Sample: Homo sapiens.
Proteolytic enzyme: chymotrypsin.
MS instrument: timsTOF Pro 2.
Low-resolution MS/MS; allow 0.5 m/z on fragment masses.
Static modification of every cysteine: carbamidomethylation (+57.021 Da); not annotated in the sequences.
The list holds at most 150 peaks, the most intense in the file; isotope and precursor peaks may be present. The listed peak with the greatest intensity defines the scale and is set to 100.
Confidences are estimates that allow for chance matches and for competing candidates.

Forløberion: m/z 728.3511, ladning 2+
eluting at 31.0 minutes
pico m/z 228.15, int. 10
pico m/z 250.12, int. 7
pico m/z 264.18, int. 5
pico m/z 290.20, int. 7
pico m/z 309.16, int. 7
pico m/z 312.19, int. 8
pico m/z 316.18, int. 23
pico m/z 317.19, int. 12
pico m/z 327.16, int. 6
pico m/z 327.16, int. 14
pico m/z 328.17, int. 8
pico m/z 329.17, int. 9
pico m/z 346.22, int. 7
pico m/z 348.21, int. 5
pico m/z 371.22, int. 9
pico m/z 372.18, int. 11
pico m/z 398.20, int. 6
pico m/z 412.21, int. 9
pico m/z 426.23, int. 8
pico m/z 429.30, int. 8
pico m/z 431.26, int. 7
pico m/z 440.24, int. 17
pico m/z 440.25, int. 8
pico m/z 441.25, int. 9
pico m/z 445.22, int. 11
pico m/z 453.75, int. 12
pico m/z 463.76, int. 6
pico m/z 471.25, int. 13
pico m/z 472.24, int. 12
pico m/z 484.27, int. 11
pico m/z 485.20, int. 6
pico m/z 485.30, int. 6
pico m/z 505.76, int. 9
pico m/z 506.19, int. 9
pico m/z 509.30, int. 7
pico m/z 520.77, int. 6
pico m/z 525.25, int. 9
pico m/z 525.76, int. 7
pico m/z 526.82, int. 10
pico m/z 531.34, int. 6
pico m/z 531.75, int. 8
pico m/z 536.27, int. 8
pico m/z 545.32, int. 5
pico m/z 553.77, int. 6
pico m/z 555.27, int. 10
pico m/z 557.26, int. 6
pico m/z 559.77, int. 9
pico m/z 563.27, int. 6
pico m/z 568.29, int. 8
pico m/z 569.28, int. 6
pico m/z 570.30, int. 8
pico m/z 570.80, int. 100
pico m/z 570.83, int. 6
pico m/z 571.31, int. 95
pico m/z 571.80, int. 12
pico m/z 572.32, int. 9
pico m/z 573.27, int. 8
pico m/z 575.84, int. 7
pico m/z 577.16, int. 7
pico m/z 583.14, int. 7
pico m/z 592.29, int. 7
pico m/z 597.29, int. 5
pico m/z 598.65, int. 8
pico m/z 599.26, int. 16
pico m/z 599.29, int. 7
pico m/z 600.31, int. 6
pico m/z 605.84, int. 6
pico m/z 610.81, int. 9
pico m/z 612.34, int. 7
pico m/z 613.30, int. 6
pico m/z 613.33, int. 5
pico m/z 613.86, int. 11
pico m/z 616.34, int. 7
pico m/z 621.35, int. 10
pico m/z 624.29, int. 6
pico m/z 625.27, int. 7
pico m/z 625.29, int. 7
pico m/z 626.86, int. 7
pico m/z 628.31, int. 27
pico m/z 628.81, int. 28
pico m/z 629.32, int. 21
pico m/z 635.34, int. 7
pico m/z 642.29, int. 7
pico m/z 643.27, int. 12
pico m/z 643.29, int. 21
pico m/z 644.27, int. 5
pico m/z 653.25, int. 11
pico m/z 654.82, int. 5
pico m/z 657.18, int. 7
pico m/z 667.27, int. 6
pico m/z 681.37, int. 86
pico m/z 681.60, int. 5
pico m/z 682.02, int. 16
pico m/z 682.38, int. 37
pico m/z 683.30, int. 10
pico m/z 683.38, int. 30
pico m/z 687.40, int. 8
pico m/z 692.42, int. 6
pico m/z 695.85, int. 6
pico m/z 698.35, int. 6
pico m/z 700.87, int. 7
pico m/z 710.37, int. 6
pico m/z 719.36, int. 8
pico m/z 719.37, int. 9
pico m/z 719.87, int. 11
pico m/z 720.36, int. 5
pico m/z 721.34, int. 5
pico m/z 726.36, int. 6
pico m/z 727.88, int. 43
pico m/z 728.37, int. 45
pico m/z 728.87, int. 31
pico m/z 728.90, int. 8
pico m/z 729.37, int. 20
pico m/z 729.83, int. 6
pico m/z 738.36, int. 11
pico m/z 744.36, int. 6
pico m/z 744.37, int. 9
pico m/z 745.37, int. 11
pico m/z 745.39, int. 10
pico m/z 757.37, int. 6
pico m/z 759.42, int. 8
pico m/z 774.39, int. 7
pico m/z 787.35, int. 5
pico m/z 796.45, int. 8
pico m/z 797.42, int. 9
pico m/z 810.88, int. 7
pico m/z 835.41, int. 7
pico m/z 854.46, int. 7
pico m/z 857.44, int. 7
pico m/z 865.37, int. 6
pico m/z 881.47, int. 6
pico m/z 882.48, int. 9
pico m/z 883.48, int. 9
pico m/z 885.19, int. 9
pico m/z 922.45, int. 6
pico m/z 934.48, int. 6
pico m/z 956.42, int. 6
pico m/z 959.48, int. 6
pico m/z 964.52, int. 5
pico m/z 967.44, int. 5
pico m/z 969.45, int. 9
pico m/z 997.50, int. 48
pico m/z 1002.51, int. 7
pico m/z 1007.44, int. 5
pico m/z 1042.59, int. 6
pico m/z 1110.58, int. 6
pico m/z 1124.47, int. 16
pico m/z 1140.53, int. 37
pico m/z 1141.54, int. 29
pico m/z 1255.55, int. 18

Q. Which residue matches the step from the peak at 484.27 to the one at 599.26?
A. Spacing 114.99 -> aspartate (D), residue mass 115.03.

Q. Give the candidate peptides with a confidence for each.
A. SLDPADLTHDTTGL, firm

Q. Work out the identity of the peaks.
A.
290.20: y3
316.18: b3
429.30: y8++
484.27: b5
506.19: y5
570.80: y11++
599.26: b6
625.29: y6-H2O
628.31: y12++
643.29: y6
644.27: y6 isotope
719.37: precursor-H2O++
744.37: y7
857.44: y8
922.45: a9
1140.53: y11
1141.54: y11 isotope
1255.55: y12

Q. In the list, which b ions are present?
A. b3, b5 and b6.

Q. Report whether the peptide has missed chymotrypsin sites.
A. 2, C-terminal to L2 and L7.

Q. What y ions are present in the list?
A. y3, y5, y6, y7, y8, y11 and y12.

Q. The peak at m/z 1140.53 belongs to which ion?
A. The ion observed at m/z 1140.53 is y11. It represents the last 11 residues (PADLTHDTTGL), charge 1+.